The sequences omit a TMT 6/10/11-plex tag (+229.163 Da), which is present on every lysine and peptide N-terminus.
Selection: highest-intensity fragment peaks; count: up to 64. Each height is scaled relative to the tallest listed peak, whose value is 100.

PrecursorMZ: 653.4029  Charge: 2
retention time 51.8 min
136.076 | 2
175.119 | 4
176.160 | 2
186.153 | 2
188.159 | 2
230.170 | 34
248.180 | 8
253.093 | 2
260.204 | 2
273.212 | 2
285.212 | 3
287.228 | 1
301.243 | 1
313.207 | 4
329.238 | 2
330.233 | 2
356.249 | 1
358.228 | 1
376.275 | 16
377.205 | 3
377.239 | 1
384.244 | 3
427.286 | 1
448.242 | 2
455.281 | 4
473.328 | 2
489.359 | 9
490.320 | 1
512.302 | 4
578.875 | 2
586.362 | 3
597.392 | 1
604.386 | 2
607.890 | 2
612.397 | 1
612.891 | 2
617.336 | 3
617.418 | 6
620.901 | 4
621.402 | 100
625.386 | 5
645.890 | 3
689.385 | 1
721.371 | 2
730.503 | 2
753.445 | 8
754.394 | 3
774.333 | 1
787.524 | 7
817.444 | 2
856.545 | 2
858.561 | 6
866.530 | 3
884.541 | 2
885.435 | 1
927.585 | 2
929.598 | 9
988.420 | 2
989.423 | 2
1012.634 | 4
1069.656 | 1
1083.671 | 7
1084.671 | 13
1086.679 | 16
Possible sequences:
  M(+15.99)AAGLQLK	very strong, 99%
Mods: oxidation on M1
Molecular formula: C52[13C]8H106N12[15N]2O15S
Error: +1.6 ppm
Explained intensity: 64%
Protein's organism: Drosophila melanogaster
Residues the ladder does not order: none
Peak labels: 621.40 [parent-CH4SO^2], 230.17 [whole tag], 376.28 [y1], 489.36 [y2], 929.60 [y7], 753.45 [b6-CH4SO], 787.52 [y5], 858.56 [y6], 617.42 [y3], 625.39 [b5-CH4SO], 455.28 [b3-CH4SO], 512.30 [b4-CH4SO], 384.24 [b2-CH4SO], 866.53 [b7-CH4SO], 377.21 [b1], 730.50 [y4], 817.44 [b6], 448.24 [b2], 689.39 [b5]

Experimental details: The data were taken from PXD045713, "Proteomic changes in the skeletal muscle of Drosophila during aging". Sample: Drosophila melanogaster. The study asks how the skeletal muscle proteome of Drosophila changes with age, as part of work on the ubiquitin-conjugating enzyme UBE2D/eff in proteostasis. Thoraces from young (1-week) and old (8-week) male w1118 flies (5 biological replicates each) were TMT-labelled, pooled and fractionated, so every run holds all samples. Recorded for this sample: run type: fraction series; strain: w1118; material: thorax (skeletal muscle), male; mixed conditions: age 1 week and 8 weeks; fraction: 10. Proteolytic enzyme: trypsin. Mass spectrometer: Orbitrap Fusion. Fragmentation method: HCD.